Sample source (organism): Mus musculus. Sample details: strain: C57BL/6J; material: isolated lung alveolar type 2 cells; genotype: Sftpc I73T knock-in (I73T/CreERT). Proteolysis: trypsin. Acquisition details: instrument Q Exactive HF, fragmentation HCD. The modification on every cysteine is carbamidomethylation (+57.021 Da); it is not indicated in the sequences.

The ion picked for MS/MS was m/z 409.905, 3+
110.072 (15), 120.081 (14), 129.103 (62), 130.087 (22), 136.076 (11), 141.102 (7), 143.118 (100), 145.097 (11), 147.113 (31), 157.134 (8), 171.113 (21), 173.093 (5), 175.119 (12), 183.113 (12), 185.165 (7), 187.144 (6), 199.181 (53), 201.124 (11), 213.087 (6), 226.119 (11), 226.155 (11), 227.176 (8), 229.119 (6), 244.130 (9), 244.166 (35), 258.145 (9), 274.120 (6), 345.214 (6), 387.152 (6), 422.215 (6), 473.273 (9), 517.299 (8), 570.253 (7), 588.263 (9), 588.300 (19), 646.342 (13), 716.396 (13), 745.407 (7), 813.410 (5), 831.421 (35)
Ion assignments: y1 +K = 147.113, y2 +P = 244.166, y3 +T = 345.214, y4 +Q = 473.273, y5 +D = 588.300, y6 +K = 716.396, y7 +D = 831.421, b2 +AV = 171.113, y1-H2O = 129.103, y1-NH3 = 130.087, y2-H2O = 226.155, y7-H2O = 813.410, a2 = 143.118, int. LI-CO = 199.181, int. ID-CO = 201.124, int. LI = 227.176, int. ID = 229.119, int. DK = 244.130
Plausible peptides:
#1 AVLIDKDQTPK - high, 99%
Chemical formula: C54H94N14O18
Theoretical neutral mass: 1226.6871 Da
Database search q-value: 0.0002
Protein match: 3-hydroxyisobutyryl-CoA hydrolase, mitochondrial (Hibch, Q8QZS1)
Position in protein: 347-357
Residues whose order the peaks leave open: A1-V2